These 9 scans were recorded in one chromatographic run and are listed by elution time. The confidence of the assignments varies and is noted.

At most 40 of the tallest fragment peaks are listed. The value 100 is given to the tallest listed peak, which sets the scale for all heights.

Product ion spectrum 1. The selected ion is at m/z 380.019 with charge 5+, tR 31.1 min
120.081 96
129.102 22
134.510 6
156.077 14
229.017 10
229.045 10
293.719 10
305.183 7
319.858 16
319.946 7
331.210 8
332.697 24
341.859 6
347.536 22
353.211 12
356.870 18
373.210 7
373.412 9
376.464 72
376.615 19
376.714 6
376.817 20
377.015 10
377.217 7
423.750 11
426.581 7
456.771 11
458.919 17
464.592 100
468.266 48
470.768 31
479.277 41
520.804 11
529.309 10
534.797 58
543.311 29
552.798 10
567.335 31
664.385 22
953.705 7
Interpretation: KTRSSRAGLQFPVGRVH - probable
PTMs: none | Cleavages seen: 6 of 16 | Neutral mass: 1895.059 Da
Interpreted peaks:
mz,ion
120.081,immonium F
534.797,b10-17(2+)
468.266,y4
479.277,b9(2+)
470.768,b9-17(2+)
567.335,y5
543.311,b10(2+)
332.697,y6(2+)
664.385,y6
376.817,precursor-17(5+) iso1
376.615,precursor-17(5+)
319.858,b9(3+)
156.077,y1
377.015,precursor-17(5+) iso2
377.217,precursor-17(5+) iso3

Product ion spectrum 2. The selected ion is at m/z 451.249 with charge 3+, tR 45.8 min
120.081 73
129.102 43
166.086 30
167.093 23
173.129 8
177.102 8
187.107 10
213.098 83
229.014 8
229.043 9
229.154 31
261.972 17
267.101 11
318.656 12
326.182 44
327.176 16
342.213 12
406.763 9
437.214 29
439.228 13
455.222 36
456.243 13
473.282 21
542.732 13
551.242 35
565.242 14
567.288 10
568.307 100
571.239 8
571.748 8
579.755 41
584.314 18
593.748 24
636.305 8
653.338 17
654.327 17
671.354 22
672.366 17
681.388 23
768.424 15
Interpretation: KNVNQSLLELH(cam) - favoured
Neutral mass: 1350.725 Da
Interpreted peaks:
mz,ion
568.307,y4
213.098,y1
326.182,y2
455.222,y3
437.214,y3-18
681.388,y5
584.314,b5
653.338,b6-18
768.424,y6
439.228,b4-17
342.213,b3
567.288,b5-17

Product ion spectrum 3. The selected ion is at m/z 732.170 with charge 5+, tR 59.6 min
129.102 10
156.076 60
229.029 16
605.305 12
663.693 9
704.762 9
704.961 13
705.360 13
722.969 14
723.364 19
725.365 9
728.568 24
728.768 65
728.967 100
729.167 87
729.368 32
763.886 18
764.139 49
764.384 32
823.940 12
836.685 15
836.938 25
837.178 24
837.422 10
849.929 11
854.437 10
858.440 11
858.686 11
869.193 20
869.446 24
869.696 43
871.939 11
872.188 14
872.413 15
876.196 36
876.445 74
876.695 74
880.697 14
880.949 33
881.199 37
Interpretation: KGR(me)GLSLSRFSWGAEGQRPGFGYGGRASDYKSAH - outside chance; KGRGLSLSR(me)FSWGAEGQRPGFGYGGRASDYKSAH - outside chance
Localization is not certain.
Neutral mass: 3655.814 Da
Interpreted peaks, assuming the first:
mz,ion
728.967,precursor-17(5+) iso1
729.167,precursor-17(5+) iso2
728.768,precursor-17(5+)
156.076,y1
729.368,precursor-17(5+) iso3
728.568,precursor-18(5+)
823.940,b15(2+)
605.305,y5

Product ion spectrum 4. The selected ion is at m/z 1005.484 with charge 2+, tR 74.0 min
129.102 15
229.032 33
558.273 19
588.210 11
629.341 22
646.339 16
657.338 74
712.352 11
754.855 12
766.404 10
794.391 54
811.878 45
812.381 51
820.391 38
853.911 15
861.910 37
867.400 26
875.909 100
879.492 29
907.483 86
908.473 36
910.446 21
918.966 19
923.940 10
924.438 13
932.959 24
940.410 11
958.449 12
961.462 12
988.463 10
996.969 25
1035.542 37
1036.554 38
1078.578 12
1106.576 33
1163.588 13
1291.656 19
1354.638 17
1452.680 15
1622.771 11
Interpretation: (fo)-MREIVHIQAGQC(cam)GNQIGA - uncertain; (fo)-MREIVHLQAGQC(cam)GNQIGA - uncertain
I/L variants: identical fragment masses.
Neutral mass: 2008.953 Da
Interpreted peaks, assuming the first:
mz,ion
875.909,b15(2+)
907.483,b7
657.338,b5
794.391,b6
812.381,b14(2+) iso1
811.878,b14(2+)
1036.554,b8 iso1
1035.542,b8
1106.576,b9
867.400,b15-17(2+)
996.969,precursor-17(2+)
629.341,a5
1291.656,b11
558.273,b4
646.339,b11(2+)
1452.680,y14
924.438,b16-17(2+) iso1
1163.588,b10
1078.578,a9
754.855,b13(2+)
1622.771,b14
923.940,b16-17(2+)
766.404,a6

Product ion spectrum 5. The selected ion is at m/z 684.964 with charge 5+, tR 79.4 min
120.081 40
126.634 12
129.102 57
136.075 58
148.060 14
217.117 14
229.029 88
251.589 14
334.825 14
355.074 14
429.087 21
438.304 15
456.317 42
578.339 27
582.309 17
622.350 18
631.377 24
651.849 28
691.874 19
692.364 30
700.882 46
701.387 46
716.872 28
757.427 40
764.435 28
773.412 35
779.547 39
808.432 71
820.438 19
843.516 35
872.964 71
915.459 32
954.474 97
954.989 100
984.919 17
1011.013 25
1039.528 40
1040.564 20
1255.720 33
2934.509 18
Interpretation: KGLFRAAVPSGASTGIYEALELRD(-h2o)GDKQRYLG - outside chance; KGLFRAAVPSGASTGIYEALELRDGD(-h2o)KQRYLG - outside chance; KGLFRAAVPSGASTGIYEALE(-h2o)LRDGDKQRYLG - outside chance
Localization is not certain.
Neutral mass: 3419.784 Da
Interpreted peaks, assuming the first:
mz,ion
954.474,y16(2+)
872.964,y15(2+)
808.432,y14(2+)
136.075,immonium Y
701.387,b15(2+) iso1
700.882,b15(2+)
757.427,b16(2+)
120.081,immonium F
1039.528,y18(2+)
843.516,b8
692.364,b15-17(2+)
651.849,y11(2+)
764.435,y6
578.339,b12(2+)
1011.013,y17(2+)
691.874,b15-18(2+)
582.309,y15(3+)

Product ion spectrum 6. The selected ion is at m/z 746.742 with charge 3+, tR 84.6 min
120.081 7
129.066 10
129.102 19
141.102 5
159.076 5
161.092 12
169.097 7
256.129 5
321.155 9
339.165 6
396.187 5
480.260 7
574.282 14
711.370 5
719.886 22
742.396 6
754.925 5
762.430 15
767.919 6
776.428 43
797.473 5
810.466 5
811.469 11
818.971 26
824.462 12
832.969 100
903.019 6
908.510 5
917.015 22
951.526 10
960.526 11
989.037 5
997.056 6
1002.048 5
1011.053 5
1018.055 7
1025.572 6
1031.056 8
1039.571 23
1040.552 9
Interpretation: no confident match
Neutral mass: 2237.204 Da

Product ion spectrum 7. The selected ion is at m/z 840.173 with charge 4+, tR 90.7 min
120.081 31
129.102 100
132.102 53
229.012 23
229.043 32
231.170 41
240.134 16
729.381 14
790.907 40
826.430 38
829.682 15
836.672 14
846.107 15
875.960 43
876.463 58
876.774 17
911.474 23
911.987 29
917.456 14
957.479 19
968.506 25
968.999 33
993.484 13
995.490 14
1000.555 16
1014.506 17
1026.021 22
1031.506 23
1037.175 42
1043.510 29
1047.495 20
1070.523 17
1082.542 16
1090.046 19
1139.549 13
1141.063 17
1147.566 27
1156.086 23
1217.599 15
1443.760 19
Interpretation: KQTIGNSC(cam)GTIGLIHAVANN(deam)QDKLGFEDGSVL - uncertain; KQTIGNSC(cam)GTIGLIHAVAN(deam)NQDKLGFEDGSVL - outside chance
Localization is not certain.
Source protein: Ubiquitin carboxyl-terminal hydrolase isozyme L1 (UCHL1, P09936) | Residues: 83-114 | Neutral mass: 3356.663 Da
Interpreted peaks, assuming the first:
mz,ion
876.463,b17(2+) iso1
132.102,y1
875.960,b17(2+)
231.170,y2
790.907,b15(2+)
826.430,b16(2+)
120.081,b2-18(2+)
1147.566,b22(2+)
968.506,b19(2+)
911.474,b18(2+)
1156.086,y22(2+)
1026.021,b20(2+)
1047.495,b10
1090.046,b21(2+)
1443.760,b14
1014.506,y19(2+)
240.134,b2-17
1217.599,b12
729.381,b7

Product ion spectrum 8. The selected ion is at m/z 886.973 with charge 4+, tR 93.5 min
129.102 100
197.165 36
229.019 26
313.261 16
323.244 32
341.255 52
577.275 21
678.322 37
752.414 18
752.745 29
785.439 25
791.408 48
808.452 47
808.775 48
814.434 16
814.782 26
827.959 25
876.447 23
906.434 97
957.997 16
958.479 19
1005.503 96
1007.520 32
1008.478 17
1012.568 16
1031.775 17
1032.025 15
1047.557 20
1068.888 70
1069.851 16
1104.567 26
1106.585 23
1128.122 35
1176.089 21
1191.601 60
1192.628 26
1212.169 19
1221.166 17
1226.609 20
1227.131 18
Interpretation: KVIPELN(deam)GKLTGM(ox)AFRVPTANVSVVDLTC(cam)RLE - favoured
Neutral mass: 3543.863 Da
Interpreted peaks:
mz,ion
906.434,y7
1005.503,y8
1068.888,y29(3+)
1191.601,y10
341.255,b3
791.408,y6
678.322,y5
1128.122,b21(2+)
323.244,b3-18
752.745,b21(3+) iso1
1104.567,y9
785.439,b22(3+)
1106.585,y30(3+)
1176.089,y21(2+)
577.275,y4
1226.609,y22(2+)
1212.169,b23-18(2+)
752.414,b21(3+)
1221.166,b23(2+)
814.434,b23(3+)
313.261,a3

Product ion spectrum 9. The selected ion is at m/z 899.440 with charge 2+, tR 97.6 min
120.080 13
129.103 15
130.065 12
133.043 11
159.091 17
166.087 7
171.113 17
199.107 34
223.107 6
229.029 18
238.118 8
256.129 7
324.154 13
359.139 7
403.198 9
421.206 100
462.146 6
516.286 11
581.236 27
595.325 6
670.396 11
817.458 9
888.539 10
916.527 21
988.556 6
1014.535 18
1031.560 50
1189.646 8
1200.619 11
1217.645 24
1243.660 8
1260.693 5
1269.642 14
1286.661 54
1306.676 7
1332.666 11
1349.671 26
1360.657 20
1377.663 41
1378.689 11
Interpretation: (carb)-KRTIQFVDWC(cam)PTGF - uncertain; K(carb)RTIQFVDWC(cam)PTGF - outside chance
Localization is not certain.
Neutral mass: 1796.865 Da
Interpreted peaks, assuming the first:
mz,ion
421.206,y4
1031.560,b8
1377.663,b10
199.107,int(PT)
581.236,y5
1349.671,a10
1217.645,b9
916.527,b7
1360.657,b10-17
1014.535,b8-17
159.091,immonium W
171.113,int(PT-28)
324.154,y3
120.080,immonium F
516.286,b8(2+)
670.396,b5
1200.619,b9-17
133.043,immonium C(cam)
888.539,a7
817.458,b6
403.198,y4-18
238.118,int(PTG-18)
1189.646,a9
166.087,y1
359.139,int(C(cam)PT)
256.129,int(PTG)
462.146,int(DWC(cam))
223.107,y2

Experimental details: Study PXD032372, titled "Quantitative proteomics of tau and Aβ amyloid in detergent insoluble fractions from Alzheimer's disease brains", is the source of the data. Sample origin: Homo sapiens. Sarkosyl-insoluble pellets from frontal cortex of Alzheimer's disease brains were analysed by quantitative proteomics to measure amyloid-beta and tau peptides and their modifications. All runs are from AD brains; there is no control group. Sample conditions: material: frontal cortex; clinical group: Alzheimer's disease. Proteins were digested with Lys-N. These are HCD spectra acquired on Orbitrap Eclipse.